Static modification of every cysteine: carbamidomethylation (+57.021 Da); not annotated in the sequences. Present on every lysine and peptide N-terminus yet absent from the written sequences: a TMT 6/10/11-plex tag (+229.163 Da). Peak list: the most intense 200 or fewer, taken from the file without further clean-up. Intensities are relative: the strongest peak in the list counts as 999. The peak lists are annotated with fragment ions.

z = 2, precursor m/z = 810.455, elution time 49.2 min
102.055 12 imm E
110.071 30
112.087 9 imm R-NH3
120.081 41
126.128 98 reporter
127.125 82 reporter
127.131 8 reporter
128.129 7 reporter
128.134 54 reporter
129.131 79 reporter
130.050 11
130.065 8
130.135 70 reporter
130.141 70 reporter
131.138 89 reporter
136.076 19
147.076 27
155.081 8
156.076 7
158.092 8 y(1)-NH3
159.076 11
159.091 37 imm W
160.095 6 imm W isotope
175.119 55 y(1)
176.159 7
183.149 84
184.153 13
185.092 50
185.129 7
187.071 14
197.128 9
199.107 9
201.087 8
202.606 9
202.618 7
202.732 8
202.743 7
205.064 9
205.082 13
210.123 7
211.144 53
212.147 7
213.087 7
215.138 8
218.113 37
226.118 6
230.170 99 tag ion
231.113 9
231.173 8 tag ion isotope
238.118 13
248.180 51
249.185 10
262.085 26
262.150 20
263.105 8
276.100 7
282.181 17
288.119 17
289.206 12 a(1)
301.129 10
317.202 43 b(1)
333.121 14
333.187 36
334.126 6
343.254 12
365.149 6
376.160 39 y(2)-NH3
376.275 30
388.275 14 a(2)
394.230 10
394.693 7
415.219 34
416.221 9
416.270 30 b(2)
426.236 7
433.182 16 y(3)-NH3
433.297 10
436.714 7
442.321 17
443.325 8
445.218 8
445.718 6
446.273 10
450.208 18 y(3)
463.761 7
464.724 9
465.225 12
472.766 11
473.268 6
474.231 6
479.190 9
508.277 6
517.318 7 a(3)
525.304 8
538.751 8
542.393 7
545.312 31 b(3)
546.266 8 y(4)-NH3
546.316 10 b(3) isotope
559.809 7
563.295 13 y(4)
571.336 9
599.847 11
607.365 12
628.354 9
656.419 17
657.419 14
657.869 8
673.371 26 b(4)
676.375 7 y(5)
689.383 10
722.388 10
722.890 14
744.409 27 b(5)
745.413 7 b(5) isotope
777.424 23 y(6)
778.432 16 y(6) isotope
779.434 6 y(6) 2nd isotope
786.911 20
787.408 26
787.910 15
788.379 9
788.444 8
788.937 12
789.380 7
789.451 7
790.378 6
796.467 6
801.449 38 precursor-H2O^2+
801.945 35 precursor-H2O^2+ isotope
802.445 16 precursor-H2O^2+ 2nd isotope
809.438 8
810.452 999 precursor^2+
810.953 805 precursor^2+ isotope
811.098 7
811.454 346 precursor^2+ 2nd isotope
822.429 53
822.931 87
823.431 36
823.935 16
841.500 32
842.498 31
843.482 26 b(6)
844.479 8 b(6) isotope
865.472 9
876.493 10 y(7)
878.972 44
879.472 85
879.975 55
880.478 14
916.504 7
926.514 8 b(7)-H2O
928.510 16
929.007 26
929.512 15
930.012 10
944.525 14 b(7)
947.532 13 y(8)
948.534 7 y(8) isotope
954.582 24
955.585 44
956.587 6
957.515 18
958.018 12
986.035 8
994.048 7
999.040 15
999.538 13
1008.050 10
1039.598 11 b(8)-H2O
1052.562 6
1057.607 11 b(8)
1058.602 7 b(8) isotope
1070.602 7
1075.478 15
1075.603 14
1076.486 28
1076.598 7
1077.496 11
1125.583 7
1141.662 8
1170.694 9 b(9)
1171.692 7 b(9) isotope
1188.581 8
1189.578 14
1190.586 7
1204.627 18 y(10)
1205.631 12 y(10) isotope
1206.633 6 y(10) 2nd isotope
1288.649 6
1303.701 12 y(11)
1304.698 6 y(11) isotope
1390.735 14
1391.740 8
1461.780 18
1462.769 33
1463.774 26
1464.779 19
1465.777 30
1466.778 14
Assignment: SVEQAVTLLGW[Dioxidation]R
Chance of being right: 90%
Mods: dioxidation on W11; Formula: C69[13C]4H119N18[15N]O22; Share of listed intensity explained: 61%; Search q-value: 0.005; Neutral mass: 1618.895 Da

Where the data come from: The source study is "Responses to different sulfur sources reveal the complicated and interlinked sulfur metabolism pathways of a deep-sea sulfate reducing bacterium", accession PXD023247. organism=Oceanidesulfovibrio marinus. Experimental condition: run type: fraction series; strain: CS1; material: cells. Proteolytic enzyme: trypsin. The fragmentation method was HCD, and the measurements were made on Q Exactive Plus.